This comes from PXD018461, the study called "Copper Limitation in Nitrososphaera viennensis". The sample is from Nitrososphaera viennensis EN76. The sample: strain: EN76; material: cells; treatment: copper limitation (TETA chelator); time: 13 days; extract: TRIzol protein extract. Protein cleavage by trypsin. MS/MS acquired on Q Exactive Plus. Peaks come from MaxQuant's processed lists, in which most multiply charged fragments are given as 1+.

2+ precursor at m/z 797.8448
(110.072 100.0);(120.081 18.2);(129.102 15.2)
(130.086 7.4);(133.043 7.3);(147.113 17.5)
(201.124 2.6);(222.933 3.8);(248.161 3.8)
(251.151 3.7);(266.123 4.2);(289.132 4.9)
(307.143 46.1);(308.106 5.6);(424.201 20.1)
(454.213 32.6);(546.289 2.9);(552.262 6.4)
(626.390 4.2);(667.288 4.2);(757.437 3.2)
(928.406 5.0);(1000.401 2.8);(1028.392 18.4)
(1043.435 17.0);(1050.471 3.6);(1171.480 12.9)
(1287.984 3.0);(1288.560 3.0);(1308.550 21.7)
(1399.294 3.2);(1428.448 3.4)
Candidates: {"[Acetyl]-MLHQDSNC[Carbamidomethyl]IFC[Carbamidomethyl]K": "very strong, 99%"}
Formula: C66H103N19O21S3
Explained intensity: 92%
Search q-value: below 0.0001
Protein: Putiative histidine triad (HIT) protein (NVIE_012540, A0A060HQP8)
Taxon: Nitrososphaera viennensis
Order taken from the database: M1-L2, S6-C8
Explained peaks:
imm(H)	110.07
y2	307.14
y3	454.21
y10	1308.55
b3	424.20
b8	1028.39
imm(F)	120.08
y1	147.11
y8	1043.44
y1-H2O	129.10
y9	1171.48
y1-NH3	130.09
imm(C(cam))	133.04
b4	552.26
int. FC[Carbamidomethyl]	308.11
y7	928.41
y2-H2O	289.13
b5	667.29
int. HQ	266.12
int. LH	251.15
b10	1288.56
a8	1000.40